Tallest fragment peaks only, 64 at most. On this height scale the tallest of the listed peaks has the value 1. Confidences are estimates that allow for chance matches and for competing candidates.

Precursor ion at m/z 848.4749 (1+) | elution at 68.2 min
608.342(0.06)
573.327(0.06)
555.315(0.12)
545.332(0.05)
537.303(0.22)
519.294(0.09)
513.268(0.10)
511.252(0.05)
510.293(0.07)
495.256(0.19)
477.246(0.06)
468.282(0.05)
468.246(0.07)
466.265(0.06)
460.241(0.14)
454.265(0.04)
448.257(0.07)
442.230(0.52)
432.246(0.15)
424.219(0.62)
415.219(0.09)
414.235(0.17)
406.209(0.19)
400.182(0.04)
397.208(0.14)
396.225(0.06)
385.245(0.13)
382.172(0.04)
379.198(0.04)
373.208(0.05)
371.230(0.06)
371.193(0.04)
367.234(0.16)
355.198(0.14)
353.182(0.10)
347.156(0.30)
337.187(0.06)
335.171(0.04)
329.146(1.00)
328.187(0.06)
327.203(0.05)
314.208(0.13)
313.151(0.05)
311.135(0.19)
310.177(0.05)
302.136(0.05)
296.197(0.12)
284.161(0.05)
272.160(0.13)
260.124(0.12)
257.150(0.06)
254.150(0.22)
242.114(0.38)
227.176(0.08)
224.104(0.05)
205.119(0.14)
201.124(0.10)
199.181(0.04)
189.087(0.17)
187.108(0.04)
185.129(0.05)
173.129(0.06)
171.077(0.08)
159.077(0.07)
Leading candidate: STASILASV
How sure: fairly high
Modifications: none | Chemical formula: C36H65N9O14 | Monoisotopic mass: 847.4651 Da | Error: +3.0 ppm | Matched intensity: 45% | Bonds covered: 6 of 8 | Protein: Catenin delta-1 (CTNND1, O60716) | Protein positions: 8-16
Fragment ions:
mz,ion
329.146,b4-H2O
442.230,b5-H2O
347.156,b4
254.150,internal ASI-H2O
189.087,b2
432.246,a5
460.241,b5
205.119,y2
272.160,internal ASI
314.208,internal SIL
385.245,internal ASIL
260.124,b3
555.315,b6-H2O
296.197,internal SIL-H2O
573.327,b6
371.230,y4-H2O
373.208,internal TASI
545.332,a6
187.108,y2-H2O

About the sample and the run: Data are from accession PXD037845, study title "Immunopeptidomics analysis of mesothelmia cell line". Organism(s): Homo sapiens. Take into account that no protease digestion was applied to these peptides. Data were collected on Orbitrap Fusion.